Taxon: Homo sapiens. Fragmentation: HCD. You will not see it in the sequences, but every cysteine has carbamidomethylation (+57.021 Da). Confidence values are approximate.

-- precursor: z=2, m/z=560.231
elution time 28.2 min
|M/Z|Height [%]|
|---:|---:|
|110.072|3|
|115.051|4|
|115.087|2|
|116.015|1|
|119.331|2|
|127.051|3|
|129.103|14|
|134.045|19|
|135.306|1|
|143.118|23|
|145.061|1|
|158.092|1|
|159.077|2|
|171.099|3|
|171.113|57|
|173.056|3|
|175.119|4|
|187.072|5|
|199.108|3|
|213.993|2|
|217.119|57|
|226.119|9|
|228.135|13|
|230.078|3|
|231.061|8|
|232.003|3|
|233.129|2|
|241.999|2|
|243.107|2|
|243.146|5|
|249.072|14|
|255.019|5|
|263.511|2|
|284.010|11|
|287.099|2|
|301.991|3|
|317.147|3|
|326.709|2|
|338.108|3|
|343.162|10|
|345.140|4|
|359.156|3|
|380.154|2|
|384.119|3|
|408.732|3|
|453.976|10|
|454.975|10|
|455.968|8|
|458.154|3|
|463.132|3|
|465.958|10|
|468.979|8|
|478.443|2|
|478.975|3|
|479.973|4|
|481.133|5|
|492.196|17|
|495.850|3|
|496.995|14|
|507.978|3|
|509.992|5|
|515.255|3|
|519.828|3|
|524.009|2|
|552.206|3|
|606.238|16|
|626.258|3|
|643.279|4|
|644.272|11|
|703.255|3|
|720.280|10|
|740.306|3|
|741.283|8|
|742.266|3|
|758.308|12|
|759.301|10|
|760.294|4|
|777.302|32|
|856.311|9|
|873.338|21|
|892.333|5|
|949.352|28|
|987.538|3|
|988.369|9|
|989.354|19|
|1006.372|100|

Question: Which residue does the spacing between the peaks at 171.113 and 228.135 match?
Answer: The observed gap, 57.022, agrees with the residue mass of glycine (G), 57.021.

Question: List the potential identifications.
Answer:
  IGGDGNNKDDD (confidence 99%)

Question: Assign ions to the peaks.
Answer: 115.051 internal GG, 134.045 y(1), 143.118 a(2), 145.061 internal GD-CO, 171.113 b(2), 173.056 internal GD, 228.135 b(3), 230.078 internal GGD, 231.061 y(2)-H2O, 243.146 internal NK, 249.072 y(2), 287.099 internal DGN, 343.162 b(4), 359.156 internal KDD, 380.154 y(7)-H2O(2+), 492.196 y(4), 606.238 y(5), 703.255 y(6)-NH3, 720.280 y(6), 777.302 y(7), 892.333 y(8), 949.352 y(9), 988.369 y(10)-H2O, 989.354 y(10)-NH3, 1006.372 y(10)

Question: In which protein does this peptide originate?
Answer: E3 ubiquitin-protein ligase TRIM33 (TRIM33, Q9UPN9), residues 874 to 884.

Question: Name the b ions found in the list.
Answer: b2, b3 and b4.